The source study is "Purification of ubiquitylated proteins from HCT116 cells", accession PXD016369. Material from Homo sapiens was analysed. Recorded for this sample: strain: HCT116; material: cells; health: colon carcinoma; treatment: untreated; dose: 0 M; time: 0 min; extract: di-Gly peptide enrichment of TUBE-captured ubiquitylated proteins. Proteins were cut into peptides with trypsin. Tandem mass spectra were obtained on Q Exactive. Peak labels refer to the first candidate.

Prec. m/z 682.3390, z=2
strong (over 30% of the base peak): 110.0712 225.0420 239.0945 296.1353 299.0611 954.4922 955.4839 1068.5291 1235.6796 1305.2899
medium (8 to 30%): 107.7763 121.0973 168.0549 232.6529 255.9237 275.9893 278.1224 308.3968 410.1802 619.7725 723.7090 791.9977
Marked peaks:
- y7, 954.4922
- y8 +N, 1068.5291
- b3 +SAH, 296.1353
- b4 +N, 410.1802
- b3-H2O, 278.1224
- imm H, 110.0712
Candidates, best first:
1. SAHNPDDIK[GG]PR, toss-up
Precursor neutral mass: 1362.663 Da